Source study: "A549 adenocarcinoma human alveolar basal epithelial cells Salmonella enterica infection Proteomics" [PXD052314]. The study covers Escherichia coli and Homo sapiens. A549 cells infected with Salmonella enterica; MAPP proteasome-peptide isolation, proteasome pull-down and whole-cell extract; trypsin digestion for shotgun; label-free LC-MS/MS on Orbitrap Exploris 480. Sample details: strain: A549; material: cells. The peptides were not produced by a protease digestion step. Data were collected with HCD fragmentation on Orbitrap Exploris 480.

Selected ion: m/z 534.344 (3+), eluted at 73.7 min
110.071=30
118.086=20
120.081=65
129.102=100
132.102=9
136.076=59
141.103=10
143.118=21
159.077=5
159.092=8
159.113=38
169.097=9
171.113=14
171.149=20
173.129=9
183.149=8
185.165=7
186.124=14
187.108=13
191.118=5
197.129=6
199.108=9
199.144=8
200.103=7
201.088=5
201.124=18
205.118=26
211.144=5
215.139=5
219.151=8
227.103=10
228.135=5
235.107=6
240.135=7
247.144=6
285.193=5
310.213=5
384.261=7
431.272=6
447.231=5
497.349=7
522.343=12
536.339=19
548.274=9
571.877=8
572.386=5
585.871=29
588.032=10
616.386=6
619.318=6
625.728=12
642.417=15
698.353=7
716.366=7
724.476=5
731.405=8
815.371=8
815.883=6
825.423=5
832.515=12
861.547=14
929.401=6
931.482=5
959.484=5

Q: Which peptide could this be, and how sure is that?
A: AVQKVVVHPLVLLSV, almost certain, 99%

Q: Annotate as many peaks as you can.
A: 110.071 [immonium H] | 118.086 [y1] | 143.118 [a2] | 171.113 [b2] | 187.108 [y2-H2O] | 205.118 [y2] | 310.213 [int(PLV)] | 431.272 [b8 2+] | 536.339 [b10 2+] | 585.871 [b11 2+] | 642.417 [b12 2+] | 724.476 [b7] | 861.547 [b8]

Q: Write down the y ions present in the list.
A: y1 and y2.

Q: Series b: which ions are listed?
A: b2, b7, b8, b10, b11 and b12.

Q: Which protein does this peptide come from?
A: 26S proteasome non-ATPase regulatory subunit 7 (PSMD7, P51665, Homo sapiens), residues 5 to 19.

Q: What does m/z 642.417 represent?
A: m/z 642.417 represents b12 2+, namely the first 12 residues (AVQKVVVHPLVL), charge 2+.